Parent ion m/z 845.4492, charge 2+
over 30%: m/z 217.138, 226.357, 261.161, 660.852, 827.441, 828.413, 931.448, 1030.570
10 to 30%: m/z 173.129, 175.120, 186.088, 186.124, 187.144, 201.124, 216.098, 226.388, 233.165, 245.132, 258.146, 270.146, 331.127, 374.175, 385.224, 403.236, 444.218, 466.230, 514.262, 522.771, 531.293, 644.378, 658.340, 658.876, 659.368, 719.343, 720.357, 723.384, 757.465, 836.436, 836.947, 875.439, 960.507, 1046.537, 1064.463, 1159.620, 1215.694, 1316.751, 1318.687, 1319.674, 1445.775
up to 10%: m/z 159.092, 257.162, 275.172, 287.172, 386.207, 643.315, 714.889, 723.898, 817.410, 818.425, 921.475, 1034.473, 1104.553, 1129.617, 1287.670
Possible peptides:
#1 MLETK[Carbamidomethyl]WSLLQQQK (0.90)
Modified residues: carbamidomethylation on K5
Formula: C75H124N20O22S
Calculated monoisotopic mass: 1688.8920 Da
Precursor error: -4.8 ppm
Intensity explained: 39%
Backbone bonds with an ion: 9 of 12
Protein: Keratin, type II cytoskeletal 8 (KRT8, P05787)
Species: Homo sapiens
Measured neutral mass: 1688.884 Da
Assignments: 275.17 y2 | 403.24 y3 | 531.29 y4 | 644.38 y5 | 757.47 y6 | 1030.57 y8 | 1215.69 y9 | 1316.75 y10 | 658.88 y10(2+) | 1445.78 y11 | 723.38 y11(2+) | 245.13 b2 | 374.18 b3 | 1046.54 b8 | 1159.62 b9 | 1287.67 b10 | 257.16 y2-H2O | 258.15 y2-NH3 | 385.22 y3-H2O | 386.21 y3-NH3 | 514.26 y4-NH3 | 714.89 y11-NH3(2+) | 643.32 b5-NH3 | 828.41 b6-H2O | 217.14 a2 | 836.44 p-H2O(2+) | 836.95 p-NH3(2+) | 159.09 imm W

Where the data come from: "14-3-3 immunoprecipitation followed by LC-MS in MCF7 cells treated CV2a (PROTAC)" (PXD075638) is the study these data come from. The material is from Homo sapiens. Conditions of this sample: strain: MCF7; material: cells; extract: pan-14-3-3 immunoprecipitation. Protease used: trypsin. Instrument: Orbitrap Exploris 480; fragmentation: HCD.